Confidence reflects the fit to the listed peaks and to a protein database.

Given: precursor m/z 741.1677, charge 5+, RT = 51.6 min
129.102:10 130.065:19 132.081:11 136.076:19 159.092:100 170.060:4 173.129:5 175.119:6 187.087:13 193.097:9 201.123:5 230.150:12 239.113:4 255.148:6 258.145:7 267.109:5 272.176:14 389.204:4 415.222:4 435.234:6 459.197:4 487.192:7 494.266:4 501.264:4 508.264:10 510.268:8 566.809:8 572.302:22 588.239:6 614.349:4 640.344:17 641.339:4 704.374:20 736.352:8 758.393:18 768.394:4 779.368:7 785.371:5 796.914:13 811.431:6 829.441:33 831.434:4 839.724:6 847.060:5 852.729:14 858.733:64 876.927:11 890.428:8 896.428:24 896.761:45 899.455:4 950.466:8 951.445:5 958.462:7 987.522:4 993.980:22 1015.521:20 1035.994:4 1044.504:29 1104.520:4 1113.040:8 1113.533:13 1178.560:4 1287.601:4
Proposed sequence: (+57.02)-SLKVESGAWIGYEHTSFC(+57.02)GQQFILERGEYPR
Confidence: low, 55%
Competing matches: SLK(+57.02)VESGAWIGYEHTSFC(+57.02)GQQFILERGEYPR - very low, 10%
Precursor neutral mass: 3700.802 Da
Peak annotations (first sequence): 175.119 = y1 | 435.234 = y3 | 389.204 = y6++ | 510.268 = y8++ | 566.809 = y9++ | 640.344 = y10++ | 704.374 = y11++ | 796.914 = y13++ | 876.927 = y14++ | 950.466 = y15++ | 993.980 = y16++ | 1044.504 = y17++ | 1113.040 = y18++ | 785.371 = y19+++ | 839.724 = y20+++ | 1287.601 = y21++ | 858.733 = y21+++ | 896.428 = y22+++ | 958.462 = y23+++ | 258.145 = b2 | 614.349 = b5 | 829.441 = b8 | 415.222 = b8++ | 1015.521 = b9 | 508.264 = b9++ | 255.148 = y2-NH3 | 501.264 = y8-H2O++ | 1035.994 = y17-NH3++ | 1104.520 = y18-NH3++ | 811.431 = b8-H2O | 230.150 = a2 | 987.522 = a9 | 239.113 = internal HT | 267.109 = internal EH | 487.192 = internal GYEH | 136.076 = Y immonium | 159.092 = W immonium | 896.761 = y22+++ isotope | 1113.533 = y18++ isotope

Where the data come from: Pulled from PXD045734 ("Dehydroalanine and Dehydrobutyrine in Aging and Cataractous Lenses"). The sample analysed here came from Homo sapiens. Sample conditions: material: lens fiber cells; extract: urea-insoluble fraction; lens region: outer nucleus. The digestion used trypsin. Instrument = Q Exactive; fragmentation = HCD.